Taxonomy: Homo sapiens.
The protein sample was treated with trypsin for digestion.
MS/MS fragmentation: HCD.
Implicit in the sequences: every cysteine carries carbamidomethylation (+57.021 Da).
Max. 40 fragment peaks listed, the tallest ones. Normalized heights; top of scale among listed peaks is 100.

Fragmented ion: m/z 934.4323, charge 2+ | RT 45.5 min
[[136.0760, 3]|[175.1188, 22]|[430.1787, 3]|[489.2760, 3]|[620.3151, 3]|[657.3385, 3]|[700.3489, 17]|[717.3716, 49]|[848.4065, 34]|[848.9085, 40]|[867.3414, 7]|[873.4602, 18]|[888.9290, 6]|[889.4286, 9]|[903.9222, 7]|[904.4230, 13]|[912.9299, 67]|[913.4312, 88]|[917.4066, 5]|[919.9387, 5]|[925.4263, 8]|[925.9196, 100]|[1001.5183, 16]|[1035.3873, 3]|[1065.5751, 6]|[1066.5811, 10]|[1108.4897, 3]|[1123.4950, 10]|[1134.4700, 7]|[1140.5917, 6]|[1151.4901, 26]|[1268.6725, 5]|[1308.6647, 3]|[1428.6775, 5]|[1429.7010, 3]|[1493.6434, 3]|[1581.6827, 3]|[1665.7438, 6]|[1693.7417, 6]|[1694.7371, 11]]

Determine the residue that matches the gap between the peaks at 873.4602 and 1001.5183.
Measured gap 128.0581 versus residue mass 128.0586: a match to glutamine (Q).

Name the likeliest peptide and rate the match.
(+43.01)-ESYCQRQGVPMNSLR (very strong)

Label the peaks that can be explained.
imm Y = 136.0760 | y1 = 175.1188 | PMNS internal = 430.1787 | y4 = 489.2760 | y5 = 620.3151 | y6-NH3 = 700.3489 | y6 = 717.3716 | y14^2 = 848.4065 | y14^2+i = 848.9085 | b6 = 867.3414 | y8 = 873.4602 | p-H2O^2 = 925.4263 | p-NH3^2 = 925.9196 | y9 = 1001.5183 | b8-NH3 = 1035.3873 | a9 = 1123.4950 | b9-NH3 = 1134.4700 | y10-NH3 = 1140.5917 | b9 = 1151.4901 | y12-NH3 = 1428.6775 | a14 = 1665.7438 | b14 = 1693.7417 | b14+i = 1694.7371

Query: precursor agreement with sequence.
The mass error is +1.9 ppm, as the calculated m/z is 934.4305.